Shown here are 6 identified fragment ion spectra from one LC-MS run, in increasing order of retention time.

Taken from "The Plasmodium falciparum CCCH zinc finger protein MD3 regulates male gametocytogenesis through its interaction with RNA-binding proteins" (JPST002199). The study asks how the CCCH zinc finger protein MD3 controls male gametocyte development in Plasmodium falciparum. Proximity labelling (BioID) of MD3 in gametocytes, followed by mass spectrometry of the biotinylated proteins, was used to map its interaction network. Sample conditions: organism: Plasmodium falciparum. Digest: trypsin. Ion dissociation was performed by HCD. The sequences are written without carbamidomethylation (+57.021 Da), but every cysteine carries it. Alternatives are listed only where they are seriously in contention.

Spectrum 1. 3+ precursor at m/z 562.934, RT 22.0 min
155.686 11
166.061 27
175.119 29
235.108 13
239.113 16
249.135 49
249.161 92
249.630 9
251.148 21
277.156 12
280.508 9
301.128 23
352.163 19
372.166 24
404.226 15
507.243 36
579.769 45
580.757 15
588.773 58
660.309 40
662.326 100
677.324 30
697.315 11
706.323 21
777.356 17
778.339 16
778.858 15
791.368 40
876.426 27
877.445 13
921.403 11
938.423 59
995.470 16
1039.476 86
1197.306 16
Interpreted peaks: 175.119 is y1 | 235.108 is internal YA | 239.113 is internal HT | 249.161 is a2 | 277.156 is b2 | 301.128 is internal YH | 372.166 is internal AYH | 404.226 is y3 | 579.769 is y10-H2O²⁺ | 588.773 is y10²⁺ | 677.324 is y6 | 697.315 is b12-H2O²⁺ | 706.323 is b12²⁺ | 791.368 is y7 | 921.403 is y8-NH3 | 938.423 is y8 | 1039.476 is y9
Best match: LYAYHTFNGSEQTR (0.99)
Precursor neutral mass: 1685.780 Da

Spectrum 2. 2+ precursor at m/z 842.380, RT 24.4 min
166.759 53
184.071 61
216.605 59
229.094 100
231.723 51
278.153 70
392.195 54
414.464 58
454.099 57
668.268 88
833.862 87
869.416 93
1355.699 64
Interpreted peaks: 229.094 is b2 | 278.153 is y2 | 392.195 is y3 | 668.268 is b6 | 833.862 is prec-NH3²⁺ | 869.416 is y7
Best match: NNTSNHFYNSLNMK (0.90)
Precursor neutral mass: 1682.745 Da

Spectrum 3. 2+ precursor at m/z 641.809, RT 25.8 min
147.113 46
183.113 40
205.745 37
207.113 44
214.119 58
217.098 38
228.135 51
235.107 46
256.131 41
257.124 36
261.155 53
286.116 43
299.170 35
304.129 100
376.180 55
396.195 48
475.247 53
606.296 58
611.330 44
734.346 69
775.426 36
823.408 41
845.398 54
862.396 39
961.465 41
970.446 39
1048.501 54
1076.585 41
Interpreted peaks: 147.113 is y1 | 207.113 is a2 | 217.098 is b2-H2O | 235.107 is b2 | 257.124 is internal QQ | 261.155 is y2 | 304.129 is b3-H2O | 376.180 is y3 | 475.247 is y4 | 606.296 is y5 | 734.346 is y6 | 845.398 is y7-NH3 | 862.396 is y7 | 961.465 is y8 | 1048.501 is y9
Best match: FSSVQQMVDNK (0.99)
Precursor neutral mass: 1281.603 Da

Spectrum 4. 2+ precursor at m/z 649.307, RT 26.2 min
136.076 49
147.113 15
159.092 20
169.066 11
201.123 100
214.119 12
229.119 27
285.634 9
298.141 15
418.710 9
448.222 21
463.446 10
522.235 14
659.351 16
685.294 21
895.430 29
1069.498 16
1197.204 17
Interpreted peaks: 136.076 is immonium Y | 147.113 is y1 | 201.123 is a2 | 229.119 is b2 | 298.141 is b3-H2O | 448.222 is y7²⁺ | 522.235 is y4 | 685.294 is y5 | 895.430 is y7 | 1069.498 is y9
Best match: DLSSPLYCNTK (0.99)
Precursor neutral mass: 1296.599 Da

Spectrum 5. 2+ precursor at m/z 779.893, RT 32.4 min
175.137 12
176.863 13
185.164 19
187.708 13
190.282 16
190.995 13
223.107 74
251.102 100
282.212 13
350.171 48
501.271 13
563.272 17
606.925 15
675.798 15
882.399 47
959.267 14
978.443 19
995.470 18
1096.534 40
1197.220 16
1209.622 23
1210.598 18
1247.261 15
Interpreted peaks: 223.107 is a2 | 251.102 is b2 | 350.171 is b3 | 563.272 is y5 | 882.399 is y8 | 978.443 is y9-NH3 | 995.470 is y9 | 1096.534 is y10 | 1209.622 is y11
Best match: SYVITLTSMNNSTK (0.90)
Precursor neutral mass: 1557.771 Da

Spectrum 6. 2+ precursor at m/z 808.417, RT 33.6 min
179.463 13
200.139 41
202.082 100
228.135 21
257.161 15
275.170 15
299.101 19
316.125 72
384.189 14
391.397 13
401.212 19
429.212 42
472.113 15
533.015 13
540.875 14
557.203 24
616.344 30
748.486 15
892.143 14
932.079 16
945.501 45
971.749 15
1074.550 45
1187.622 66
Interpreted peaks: 200.139 is internal NI-CO | 202.082 is b2 | 228.135 is internal NI | 257.161 is y2-H2O | 275.170 is y2 | 299.101 is b3-NH3 | 316.125 is b3 | 401.212 is a4 | 429.212 is b4 | 616.344 is y5 | 945.501 is y8 | 1074.550 is y9 | 1187.622 is y10
Best match: SNNILESEINNIQK (0.99)
Precursor neutral mass: 1614.819 Da